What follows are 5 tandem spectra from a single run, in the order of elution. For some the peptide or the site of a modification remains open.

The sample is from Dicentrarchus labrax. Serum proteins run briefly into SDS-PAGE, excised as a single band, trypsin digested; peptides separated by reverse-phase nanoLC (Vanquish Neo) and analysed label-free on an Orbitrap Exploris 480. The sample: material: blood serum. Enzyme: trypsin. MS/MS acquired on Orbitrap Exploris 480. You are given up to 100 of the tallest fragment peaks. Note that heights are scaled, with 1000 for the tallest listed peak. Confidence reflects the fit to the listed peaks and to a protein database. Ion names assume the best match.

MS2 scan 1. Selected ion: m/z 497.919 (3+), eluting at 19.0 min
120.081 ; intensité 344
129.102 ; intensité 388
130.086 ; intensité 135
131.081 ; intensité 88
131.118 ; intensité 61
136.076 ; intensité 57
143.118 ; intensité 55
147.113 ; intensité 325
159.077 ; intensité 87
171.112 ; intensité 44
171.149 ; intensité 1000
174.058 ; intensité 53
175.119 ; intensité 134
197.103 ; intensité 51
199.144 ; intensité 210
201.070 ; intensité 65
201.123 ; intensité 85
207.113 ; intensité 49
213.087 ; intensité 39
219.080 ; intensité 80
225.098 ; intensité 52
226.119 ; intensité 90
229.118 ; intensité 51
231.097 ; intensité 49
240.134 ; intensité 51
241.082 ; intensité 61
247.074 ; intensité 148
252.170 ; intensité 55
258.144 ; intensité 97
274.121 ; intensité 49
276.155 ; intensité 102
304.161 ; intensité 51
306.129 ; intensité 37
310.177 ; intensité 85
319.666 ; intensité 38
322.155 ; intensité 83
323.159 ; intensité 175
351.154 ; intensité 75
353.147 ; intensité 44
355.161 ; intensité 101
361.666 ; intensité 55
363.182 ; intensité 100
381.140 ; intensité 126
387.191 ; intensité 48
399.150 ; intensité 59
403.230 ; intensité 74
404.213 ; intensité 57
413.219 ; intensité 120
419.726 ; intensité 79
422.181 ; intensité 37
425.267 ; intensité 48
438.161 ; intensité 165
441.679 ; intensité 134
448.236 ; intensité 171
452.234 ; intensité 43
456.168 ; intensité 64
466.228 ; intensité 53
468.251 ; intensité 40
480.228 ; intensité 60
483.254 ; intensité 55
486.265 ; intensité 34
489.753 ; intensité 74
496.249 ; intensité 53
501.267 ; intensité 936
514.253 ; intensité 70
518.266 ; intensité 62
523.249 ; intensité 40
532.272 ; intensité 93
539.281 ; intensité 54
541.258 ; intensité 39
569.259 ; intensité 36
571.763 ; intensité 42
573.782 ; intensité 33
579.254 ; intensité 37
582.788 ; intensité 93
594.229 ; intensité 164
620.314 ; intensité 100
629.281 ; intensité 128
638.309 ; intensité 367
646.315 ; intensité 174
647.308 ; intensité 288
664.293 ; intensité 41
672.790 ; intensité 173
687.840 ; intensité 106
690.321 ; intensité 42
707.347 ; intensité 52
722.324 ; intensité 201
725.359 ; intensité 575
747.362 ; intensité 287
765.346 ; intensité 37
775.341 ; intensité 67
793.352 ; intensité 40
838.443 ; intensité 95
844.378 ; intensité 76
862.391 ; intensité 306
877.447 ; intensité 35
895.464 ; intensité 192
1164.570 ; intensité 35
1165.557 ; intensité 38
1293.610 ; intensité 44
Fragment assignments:
y1 147.113
y2 276.155
y3 404.213
y4 501.267
y5^2 319.666
y6 725.359
y6^2 363.182
y7 838.443
y7^2 419.726
y8 895.464
y8^2 448.236
y9^2 489.753
y10^2 518.266
y11 1164.570
y11^2 582.788
y12 1293.610
y12^2 647.308
b2 199.144
b5 514.253
b10^2 496.249
y1-H2O 129.102
y1-NH3 130.086
y2-H2O 258.144
y3-NH3 387.191
y4-H2O 483.254
y5-H2O 620.314
y6-H2O 707.347
y8-H2O 877.447
y11-H2O^2 573.782
y12-H2O^2 638.309
y13-H2O^2 687.840
b3-H2O 310.177
a2 171.149
int. GI-CO 143.118
int. GI 171.112
int. SH-CO 197.103
int. IS 201.123
int. SH 225.098
int. PQ 226.119
int. VE 229.118
int. PQE 355.161
int. EEGT[Dehydrated] 399.150
Top hit: VVEEGT[Dehydrated]GISHPQEK
ID confidence: fairly high
Modified residues: dehydration on T6 | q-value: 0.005 | Residues the ladder does not order: none

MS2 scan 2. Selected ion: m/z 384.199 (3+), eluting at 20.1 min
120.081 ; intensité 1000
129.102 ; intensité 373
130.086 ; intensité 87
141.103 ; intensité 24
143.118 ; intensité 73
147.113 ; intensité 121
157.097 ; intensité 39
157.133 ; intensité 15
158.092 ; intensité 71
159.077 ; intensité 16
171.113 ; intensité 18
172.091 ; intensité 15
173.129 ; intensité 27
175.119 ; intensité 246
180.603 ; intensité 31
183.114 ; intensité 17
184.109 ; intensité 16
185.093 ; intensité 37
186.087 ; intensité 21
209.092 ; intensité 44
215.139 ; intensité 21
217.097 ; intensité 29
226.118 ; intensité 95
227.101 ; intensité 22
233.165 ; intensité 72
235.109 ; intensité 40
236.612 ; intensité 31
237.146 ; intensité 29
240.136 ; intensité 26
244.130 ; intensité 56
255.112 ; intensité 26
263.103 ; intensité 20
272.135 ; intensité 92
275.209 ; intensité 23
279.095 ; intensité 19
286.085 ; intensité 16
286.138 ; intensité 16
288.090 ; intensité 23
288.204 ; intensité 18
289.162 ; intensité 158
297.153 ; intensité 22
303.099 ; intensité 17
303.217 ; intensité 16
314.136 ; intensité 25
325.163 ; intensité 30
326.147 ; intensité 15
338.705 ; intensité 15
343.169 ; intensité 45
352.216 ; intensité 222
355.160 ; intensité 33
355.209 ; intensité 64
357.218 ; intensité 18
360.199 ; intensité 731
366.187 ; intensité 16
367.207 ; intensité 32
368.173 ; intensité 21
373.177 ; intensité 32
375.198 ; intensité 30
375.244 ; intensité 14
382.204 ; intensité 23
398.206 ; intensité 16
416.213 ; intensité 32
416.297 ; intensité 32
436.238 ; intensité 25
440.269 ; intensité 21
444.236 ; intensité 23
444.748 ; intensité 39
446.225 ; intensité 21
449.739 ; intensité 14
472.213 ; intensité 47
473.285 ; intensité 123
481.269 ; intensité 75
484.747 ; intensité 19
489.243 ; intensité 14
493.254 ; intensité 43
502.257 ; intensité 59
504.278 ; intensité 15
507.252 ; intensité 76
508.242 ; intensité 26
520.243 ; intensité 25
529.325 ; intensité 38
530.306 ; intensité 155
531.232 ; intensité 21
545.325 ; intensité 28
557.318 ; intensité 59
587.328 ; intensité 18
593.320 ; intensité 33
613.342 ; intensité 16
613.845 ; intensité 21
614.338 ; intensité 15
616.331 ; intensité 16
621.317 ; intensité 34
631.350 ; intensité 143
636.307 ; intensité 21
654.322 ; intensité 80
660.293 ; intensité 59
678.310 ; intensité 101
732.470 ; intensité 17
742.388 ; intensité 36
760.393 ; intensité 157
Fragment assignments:
y1 175.119
y2 289.162
y3 360.199
y3^2 180.603
y4 473.285
y4^2 237.146
y5 530.306
y6 631.350
y7 760.393
y8^2 444.748
y9^2 502.257
b2 263.103
b4 520.243
b6 678.310
y1-NH3 158.092
y2-NH3 272.135
y3-NH3 343.169
y3-NH3^2 172.091
y6-H2O 613.342
y7-H2O 742.388
y8-NH3^2 436.238
y9-H2O^2 493.254
b6-H2O 660.293
a2 235.109
int. GL-CO 143.118
int. TG 159.077
int. GL 171.113
int. AN 186.087
int. N[Deamidated]K 244.130
int. KETG 416.213
immonium F 120.081
Top hit: FN[Deamidated]KETGLANR
ID confidence: high
Modified residues: deamidation on N2 | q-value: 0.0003 | Protein's organism: Dicentrarchus labrax | Residues the ladder does not order: none

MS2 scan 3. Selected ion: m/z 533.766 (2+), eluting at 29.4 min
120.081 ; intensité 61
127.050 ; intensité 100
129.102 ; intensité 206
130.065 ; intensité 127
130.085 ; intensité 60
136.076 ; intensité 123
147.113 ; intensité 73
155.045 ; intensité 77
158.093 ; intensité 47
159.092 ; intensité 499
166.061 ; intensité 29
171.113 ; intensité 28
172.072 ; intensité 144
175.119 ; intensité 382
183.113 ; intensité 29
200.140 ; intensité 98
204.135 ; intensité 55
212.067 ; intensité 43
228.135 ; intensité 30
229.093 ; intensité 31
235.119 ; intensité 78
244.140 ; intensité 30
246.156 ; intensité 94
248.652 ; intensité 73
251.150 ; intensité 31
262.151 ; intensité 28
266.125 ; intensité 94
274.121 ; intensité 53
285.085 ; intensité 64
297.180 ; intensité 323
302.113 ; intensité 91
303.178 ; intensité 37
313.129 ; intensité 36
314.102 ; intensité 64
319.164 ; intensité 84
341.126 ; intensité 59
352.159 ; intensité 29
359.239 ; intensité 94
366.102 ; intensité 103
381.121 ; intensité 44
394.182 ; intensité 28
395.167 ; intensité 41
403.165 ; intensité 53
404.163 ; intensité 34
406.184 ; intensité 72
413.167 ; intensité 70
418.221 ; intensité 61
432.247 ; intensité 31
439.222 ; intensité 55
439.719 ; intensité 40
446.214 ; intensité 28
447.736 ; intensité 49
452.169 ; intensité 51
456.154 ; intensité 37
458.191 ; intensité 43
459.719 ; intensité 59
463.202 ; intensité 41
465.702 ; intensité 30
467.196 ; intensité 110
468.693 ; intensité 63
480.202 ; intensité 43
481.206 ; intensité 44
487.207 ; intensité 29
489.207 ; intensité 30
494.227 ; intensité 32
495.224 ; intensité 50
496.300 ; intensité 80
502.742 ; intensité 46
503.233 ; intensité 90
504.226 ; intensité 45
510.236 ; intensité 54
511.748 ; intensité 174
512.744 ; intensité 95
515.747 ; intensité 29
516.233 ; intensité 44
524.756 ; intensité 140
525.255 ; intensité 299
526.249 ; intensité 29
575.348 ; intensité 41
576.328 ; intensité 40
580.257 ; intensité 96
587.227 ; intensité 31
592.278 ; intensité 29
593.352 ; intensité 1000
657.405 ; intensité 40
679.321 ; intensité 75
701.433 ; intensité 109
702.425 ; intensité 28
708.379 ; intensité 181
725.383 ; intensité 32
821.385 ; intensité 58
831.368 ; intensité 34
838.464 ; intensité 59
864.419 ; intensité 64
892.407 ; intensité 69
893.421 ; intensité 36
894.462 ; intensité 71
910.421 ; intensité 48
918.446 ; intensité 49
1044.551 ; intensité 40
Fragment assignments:
y1 175.119
y2 246.156
y3 359.239
y4 496.300
y4^2 248.652
y5 593.352
y5^2 297.180
y6 708.379
y7 894.462
y7^2 447.736
b2 172.072
y1-NH3 158.093
y5-NH3 576.328
y7-NH3^2 439.222
b2-NH3 155.045
b3-NH3 341.126
b4-NH3 456.154
precursor-NH3^2 524.756
int. PH 235.119
int. HL 251.150
int. WD-CO 274.121
int. WD 302.113
immonium W 159.092
precursor-NH3^2+i 525.255
Top hit: GNWDPHLAR picked at isotope +1
ID confidence: high
Modified residues: none | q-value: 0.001 | Protein's organism: Dicentrarchus labrax | Residues the ladder does not order: G1-N2

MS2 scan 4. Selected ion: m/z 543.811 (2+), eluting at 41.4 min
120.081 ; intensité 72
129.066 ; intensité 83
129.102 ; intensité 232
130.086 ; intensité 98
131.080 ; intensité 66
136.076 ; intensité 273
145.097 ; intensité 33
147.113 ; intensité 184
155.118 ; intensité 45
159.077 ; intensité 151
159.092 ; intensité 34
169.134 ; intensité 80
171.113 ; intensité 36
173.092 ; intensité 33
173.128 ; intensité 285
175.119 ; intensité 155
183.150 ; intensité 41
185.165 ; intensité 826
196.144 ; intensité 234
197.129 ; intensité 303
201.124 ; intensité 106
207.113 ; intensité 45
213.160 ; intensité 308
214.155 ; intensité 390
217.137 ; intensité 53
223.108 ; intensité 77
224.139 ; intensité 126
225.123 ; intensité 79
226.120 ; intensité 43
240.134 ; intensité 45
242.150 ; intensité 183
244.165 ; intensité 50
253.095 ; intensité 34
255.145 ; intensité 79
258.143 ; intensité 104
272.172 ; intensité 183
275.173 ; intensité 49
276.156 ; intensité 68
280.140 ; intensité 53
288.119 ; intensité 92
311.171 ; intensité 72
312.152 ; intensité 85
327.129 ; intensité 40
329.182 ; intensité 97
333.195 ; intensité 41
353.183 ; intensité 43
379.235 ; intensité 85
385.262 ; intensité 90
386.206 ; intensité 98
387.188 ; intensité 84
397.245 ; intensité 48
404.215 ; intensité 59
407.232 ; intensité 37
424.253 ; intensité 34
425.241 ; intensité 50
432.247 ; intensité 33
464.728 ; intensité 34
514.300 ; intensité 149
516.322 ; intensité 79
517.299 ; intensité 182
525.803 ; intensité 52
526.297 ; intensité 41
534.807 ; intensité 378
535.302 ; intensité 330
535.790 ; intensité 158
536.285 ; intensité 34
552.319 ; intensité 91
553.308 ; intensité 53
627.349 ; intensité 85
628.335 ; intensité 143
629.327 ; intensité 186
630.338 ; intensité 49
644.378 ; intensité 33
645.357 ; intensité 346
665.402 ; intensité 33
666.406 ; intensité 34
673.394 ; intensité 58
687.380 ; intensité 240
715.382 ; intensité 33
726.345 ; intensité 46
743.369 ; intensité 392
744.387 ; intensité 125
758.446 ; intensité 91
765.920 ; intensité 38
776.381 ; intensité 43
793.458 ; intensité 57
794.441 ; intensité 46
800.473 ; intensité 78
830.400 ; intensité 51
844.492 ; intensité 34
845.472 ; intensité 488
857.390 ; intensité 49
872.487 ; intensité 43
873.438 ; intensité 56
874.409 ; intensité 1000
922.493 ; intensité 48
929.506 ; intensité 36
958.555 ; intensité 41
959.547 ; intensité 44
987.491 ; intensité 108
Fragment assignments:
y1 147.113
y2 276.156
y3 404.215
y4 517.299
y5 645.357
y6 758.446
y7 845.472
y8 958.555
b2 242.150
b3 329.182
y1-H2O 129.102
y1-NH3 130.086
y2-H2O 258.143
y3-H2O 386.206
y3-NH3 387.188
y5-NH3 628.335
b2-H2O 224.139
b2-NH3 225.123
b3-H2O 311.171
b3-NH3 312.152
b4-H2O 424.253
b4-NH3 425.241
b5-H2O 552.319
b6-H2O 665.402
b7-H2O 793.458
b7-NH3 794.441
b8-H2O 922.493
a2 214.155
precursor-H2O^2 534.807
precursor-NH3^2 535.302
Top hit: QLSIQLQQ[Deamidated]K
ID confidence: fairly high
Modified residues: deamidation on Q8 | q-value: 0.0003 | Residues the ladder does not order: none

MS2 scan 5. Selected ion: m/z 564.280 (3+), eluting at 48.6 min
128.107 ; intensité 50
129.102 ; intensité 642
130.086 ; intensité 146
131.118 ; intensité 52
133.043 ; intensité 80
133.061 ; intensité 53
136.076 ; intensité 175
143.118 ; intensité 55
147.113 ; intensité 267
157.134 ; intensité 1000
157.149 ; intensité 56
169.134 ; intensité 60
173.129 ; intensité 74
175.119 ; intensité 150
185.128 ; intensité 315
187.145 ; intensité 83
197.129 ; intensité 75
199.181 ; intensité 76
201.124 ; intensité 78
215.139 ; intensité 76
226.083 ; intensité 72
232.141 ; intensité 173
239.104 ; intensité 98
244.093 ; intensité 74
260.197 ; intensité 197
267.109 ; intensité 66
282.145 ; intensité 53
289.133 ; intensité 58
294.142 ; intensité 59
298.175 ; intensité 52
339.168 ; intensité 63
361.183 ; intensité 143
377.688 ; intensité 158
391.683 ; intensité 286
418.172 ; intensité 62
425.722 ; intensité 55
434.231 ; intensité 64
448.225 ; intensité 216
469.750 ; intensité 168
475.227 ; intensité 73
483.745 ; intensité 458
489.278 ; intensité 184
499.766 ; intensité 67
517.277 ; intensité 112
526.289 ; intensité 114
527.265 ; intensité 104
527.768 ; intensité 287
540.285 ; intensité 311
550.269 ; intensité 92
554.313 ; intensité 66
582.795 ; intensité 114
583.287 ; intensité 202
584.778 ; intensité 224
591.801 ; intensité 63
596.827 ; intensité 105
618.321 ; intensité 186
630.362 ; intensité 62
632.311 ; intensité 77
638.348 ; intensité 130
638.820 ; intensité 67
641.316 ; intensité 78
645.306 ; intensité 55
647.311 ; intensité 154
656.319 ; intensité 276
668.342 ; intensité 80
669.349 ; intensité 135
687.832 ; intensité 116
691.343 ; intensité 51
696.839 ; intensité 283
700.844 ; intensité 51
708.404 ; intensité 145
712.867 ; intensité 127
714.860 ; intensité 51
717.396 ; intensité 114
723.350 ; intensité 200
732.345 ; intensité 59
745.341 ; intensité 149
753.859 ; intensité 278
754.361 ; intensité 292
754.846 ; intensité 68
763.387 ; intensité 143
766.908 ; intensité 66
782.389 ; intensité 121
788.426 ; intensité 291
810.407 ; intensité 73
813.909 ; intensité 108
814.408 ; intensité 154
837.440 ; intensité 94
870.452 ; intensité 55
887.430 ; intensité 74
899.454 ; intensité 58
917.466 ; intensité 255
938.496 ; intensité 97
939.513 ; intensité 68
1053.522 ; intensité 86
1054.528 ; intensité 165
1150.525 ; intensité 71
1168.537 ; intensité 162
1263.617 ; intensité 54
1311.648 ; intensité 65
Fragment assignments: nothing assigned
Top hit: no confident match